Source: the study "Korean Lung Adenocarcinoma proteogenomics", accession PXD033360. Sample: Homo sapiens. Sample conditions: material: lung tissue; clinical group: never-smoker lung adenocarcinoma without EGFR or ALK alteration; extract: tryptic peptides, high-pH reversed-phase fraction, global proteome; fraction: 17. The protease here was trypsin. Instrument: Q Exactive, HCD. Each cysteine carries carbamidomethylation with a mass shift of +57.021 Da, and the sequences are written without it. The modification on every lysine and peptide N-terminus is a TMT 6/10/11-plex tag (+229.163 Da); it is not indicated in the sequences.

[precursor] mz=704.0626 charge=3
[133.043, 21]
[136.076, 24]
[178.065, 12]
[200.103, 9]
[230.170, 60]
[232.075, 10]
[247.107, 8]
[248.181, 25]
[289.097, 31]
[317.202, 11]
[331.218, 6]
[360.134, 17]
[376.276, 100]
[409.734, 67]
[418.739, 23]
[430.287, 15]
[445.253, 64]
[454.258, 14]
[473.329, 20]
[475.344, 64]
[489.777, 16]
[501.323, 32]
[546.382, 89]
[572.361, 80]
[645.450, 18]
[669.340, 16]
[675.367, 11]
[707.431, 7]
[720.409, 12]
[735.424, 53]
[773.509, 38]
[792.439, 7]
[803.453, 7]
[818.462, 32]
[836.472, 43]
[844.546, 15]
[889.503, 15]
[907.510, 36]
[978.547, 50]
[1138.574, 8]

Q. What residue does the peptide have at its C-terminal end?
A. It is lysine (K).

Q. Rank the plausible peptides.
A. {"SLAAYTAACQAAGVAVK": "99%"}

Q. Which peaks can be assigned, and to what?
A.
ion	m/z
Imm-C(cam)	133.04
Imm-Y	136.08
int(QA)	200.10
whole tag	230.17
int(AC)	232.08
int(CQ)	289.10
b1	317.20
int(ACQ)	360.13
y1	376.28
b2	430.29
a3	473.33
y2	475.34
b3	501.32
y3	546.38
b4	572.36
y4	645.45
a5	707.43
b5	735.42
y6	773.51
b6-H2O	818.46
b6	836.47
y7	844.55
b7-H2O	889.50
b7	907.51
b8	978.55
b9	1138.57

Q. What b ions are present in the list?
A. b1, b2, b3, b4, b5, b6, b7, b8 and b9.

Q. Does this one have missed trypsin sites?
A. Missed sites: 0.

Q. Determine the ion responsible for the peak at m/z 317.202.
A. m/z 317.202 = b1; the first residue (S), charge 1+.

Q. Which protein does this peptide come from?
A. IgGFc-binding protein (FCGBP, Q9Y6R7), residues 5093 to 5109.